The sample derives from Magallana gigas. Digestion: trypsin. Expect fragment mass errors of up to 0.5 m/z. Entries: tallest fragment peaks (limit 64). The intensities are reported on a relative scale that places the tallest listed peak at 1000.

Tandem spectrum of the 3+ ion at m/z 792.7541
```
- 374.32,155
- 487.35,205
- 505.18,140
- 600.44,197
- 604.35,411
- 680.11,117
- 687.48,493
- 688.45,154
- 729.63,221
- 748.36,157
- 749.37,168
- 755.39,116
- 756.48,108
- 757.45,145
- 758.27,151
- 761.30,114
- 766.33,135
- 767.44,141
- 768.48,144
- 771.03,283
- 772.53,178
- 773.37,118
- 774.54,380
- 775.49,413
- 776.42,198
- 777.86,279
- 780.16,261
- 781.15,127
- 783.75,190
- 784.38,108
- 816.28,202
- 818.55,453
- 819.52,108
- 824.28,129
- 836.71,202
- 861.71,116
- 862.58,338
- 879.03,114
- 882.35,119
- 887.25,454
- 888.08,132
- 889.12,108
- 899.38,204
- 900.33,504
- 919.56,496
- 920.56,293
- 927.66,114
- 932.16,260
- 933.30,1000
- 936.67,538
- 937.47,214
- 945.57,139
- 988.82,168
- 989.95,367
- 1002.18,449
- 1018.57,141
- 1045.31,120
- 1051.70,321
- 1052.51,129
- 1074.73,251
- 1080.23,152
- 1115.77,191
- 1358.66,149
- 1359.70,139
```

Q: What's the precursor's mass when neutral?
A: 2375.240 Da. Working: subtract the proton mass 1.00728 from the m/z, then multiply by 3.

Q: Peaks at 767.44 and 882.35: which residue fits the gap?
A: Taking the difference yields 114.91, in agreement with aspartate (D), residue mass 115.03.

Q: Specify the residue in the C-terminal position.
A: K, lysine.

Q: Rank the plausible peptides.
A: IDYLVYDYLAEVTMSLLVGAK
Match confidence: almost certain, 99%

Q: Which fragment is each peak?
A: y4 at 374.32, y5 at 487.35, b4 at 505.18, y6 at 600.44, b5 at 604.35, b11 2+ at 680.11, y7 at 687.48, y7 13C at 688.45, b12 2+ at 729.63, b6-H2O at 749.37, b6 at 767.44, b13-H2O 2+ at 771.03, b13 2+ at 780.16, y8 at 818.55, y8 13C at 819.52, b7 at 882.35, y16 2+ at 887.25, y9 at 919.56, y9 13C at 920.56, y17-H2O 2+ at 927.66, y17 2+ at 936.67, b16 2+ at 945.57, b17 2+ at 1002.18, y10 at 1018.57, b18 2+ at 1051.70, y19 2+ at 1074.73, b19 2+ at 1080.23, b20 2+ at 1115.77, b11 at 1358.66, b11 13C at 1359.70

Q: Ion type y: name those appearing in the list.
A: y4, y5, y6, y7, y8, y9, y10, y16, y17 and y19.

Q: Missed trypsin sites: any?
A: No, none.